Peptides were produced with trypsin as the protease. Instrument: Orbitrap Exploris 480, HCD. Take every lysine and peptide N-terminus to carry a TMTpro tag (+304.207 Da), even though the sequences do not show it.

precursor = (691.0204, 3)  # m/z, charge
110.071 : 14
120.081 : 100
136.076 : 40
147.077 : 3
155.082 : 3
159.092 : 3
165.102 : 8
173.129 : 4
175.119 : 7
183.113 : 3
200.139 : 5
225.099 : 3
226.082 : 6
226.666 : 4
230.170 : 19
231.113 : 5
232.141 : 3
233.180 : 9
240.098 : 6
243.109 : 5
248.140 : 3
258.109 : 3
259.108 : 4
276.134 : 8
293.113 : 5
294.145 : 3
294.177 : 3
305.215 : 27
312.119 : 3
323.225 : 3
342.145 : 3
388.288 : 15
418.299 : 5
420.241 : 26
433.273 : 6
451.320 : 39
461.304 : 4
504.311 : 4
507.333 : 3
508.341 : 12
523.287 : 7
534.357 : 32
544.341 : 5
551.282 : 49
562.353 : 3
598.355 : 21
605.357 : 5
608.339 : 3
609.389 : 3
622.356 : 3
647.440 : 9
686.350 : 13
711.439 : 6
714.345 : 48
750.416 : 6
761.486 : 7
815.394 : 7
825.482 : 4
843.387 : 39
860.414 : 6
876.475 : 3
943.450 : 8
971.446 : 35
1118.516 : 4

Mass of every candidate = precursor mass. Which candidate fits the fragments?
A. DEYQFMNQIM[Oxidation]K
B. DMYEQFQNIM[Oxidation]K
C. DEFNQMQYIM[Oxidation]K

Answer: B
A count of matched b and y ions gives 5 for A, 10 for B and 4 for C.

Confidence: high
Identified fragments: 120.081 = F immonium | 136.076 = Y immonium | 240.098 = internal EQ-18 | 243.109 = internal QN | 248.140 = internal QF-28 | 258.109 = internal EQ | 276.134 = internal QF | 293.113 = internal YE | 305.215 = tag ion | 420.241 = b1 | 451.320 = y1 | 523.287 = a2 | 534.357 = y2-64 | 551.282 = b2 | 598.355 = y2 | 647.440 = y3-64 | 686.350 = a3 | 711.439 = y3 | 714.345 = b3 | 761.486 = y4-64 | 815.394 = a4 | 825.482 = y4 | 843.387 = b4 | 943.450 = a5 | 971.446 = b5 | 1118.516 = b6